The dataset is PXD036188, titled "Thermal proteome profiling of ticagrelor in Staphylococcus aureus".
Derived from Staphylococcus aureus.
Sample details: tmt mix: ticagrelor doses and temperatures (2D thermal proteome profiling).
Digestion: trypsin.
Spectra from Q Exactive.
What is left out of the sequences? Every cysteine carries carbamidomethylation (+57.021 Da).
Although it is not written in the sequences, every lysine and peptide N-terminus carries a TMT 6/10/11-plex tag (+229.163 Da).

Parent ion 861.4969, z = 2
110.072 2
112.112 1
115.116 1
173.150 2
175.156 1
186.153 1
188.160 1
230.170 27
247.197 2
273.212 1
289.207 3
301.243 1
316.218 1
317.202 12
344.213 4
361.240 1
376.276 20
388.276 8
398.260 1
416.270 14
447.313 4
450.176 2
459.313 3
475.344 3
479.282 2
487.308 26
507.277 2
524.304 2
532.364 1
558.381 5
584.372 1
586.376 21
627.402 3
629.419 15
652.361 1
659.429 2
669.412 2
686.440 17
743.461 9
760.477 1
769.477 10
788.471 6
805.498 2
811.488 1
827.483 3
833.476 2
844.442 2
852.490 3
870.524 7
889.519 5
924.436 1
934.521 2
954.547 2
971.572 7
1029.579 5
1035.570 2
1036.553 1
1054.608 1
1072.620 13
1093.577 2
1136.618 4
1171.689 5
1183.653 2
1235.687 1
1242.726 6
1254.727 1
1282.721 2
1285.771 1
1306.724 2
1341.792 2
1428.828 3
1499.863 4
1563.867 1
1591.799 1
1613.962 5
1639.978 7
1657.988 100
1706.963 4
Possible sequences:
1) SVAVTTTM[+15.9949]GPGVK (prob. 99%)
PTMs: oxidation on M8 | Chemical formula: C69[13C]8H134N16[15N]2O23S | Monoisotopic mass: 1720.9799 Da | Precursor mass error: -0.4 ppm | Matched intensity: 59% | Bonds covered: 12 of 12 | Protein match: Large ribosomal subunit protein uL1 (rplA, P66091) | Residues: 211-223 | Organism: Staphylococcus aureus | Neutral mass: 1720.979 Da | Order taken from the database: none
Explained peaks: 376.28 is y1+ | 475.34 is y2+ | 532.36 is y3+ | 629.42 is y4+ | 686.44 is y5+ | 833.48 is y6+ | 934.52 is y7+ | 1035.57 is y8+ | 1136.62 is y9+ | 1235.69 is y10+ | 1306.72 is y11+ | 317.20 is b1+ | 416.27 is b2+ | 487.31 is b3+ | 586.38 is b4+ | 788.47 is b6+ | 889.52 is b7+ | 1036.55 is b8+ | 1093.58 is b9+ | 769.48 is y6-CH4SO+ | 870.52 is y7-CH4SO+ | 971.57 is y8-CH4SO+ | 1072.62 is y9-CH4SO+ | 1171.69 is y10-CH4SO+ | 1242.73 is y11-CH4SO+ | 1341.79 is y12-CH4SO+ | 398.26 is b2-H2O+ | 669.41 is b5-H2O+ | 1029.58 is b9-CH4SO+ | 1183.65 is b11-CH4SO+ | 1282.72 is b12-CH4SO+ | 289.21 is a1+ | 388.28 is a2+ | 459.31 is a3+ | 558.38 is a4+ | 760.48 is a6+ | 852.49 is precursor-H2O++ | 230.17 is tag ion